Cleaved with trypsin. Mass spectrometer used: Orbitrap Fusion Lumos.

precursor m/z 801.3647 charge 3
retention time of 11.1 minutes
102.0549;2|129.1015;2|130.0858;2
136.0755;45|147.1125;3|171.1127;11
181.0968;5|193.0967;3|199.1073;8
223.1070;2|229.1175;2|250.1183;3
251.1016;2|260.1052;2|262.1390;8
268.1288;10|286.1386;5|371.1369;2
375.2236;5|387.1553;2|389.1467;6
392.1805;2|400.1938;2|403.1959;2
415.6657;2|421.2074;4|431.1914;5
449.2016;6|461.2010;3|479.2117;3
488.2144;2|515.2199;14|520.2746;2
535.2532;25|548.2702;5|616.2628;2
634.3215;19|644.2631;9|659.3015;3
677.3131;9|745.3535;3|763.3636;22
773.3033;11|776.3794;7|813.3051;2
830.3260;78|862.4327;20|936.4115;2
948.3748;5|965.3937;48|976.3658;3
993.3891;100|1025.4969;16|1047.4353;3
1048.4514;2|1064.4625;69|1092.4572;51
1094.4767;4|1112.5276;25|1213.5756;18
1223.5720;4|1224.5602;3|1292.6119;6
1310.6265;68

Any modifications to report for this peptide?
Yes, the peptide carries carbamidomethylation on C17.

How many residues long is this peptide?
Number of residues: 20.

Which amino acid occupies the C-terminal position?
K = lysine.

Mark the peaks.
147.1125 y1 +K, 262.1390 y2 +D, 375.2236 y3 +L, 535.2532 y4 +C[Carbamidomethyl], 268.1288 y4++, 634.3215 y5 +V, 763.3636 y6 +E, 862.4327 y7 +V, 1025.4969 y8 +Y, 1112.5276 y9 +S, 1213.5756 y10 +T, 1310.6265 y11 +P, 400.1938 b3 +RNE, 515.2199 b4 +D, 644.2631 b5 +E, 773.3033 b6 +E, 387.1553 b6++, 830.3260 b7 +G, 415.6657 b7++, 993.3891 b8 +Y, 1092.4572 b9 +V, 129.1015 y1-H2O, 130.0858 y1-NH3, 745.3535 y6-H2O, 1292.6119 y11-H2O, 813.3051 b7-NH3, 976.3658 b8-NH3, 616.2628 a5, 965.3937 a8, 1064.4625 a9, 171.1127 int. PT-CO, 181.0968 int. PT-H2O, 199.1073 int. PT, 223.1070 int. SY-CO, 229.1175 int. VE, 251.1016 int. SY, 260.1052 int. VC[Carbamidomethyl], 286.1386 int. PTS, 371.1369 int. EVC[Carbamidomethyl]-H2O, 389.1467 int. EVC[Carbamidomethyl], 392.1805 int. YVE, 449.2016 int. EGYV, 479.2117 int. SYVE, 488.2144 int. VEVC[Carbamidomethyl], 548.2702 int. PTSYV, 677.3131 int. PTSYVE, 102.0549 E immonium, 136.0755 Y immonium

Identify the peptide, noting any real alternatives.
RNEDEEGYVPTSYVEVC[Carbamidomethyl]LDK (confidence 0.99)

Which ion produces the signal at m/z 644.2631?
m/z 644.2631 is identified as b5, representing the first 5 residues (RNEDE), charge 1+.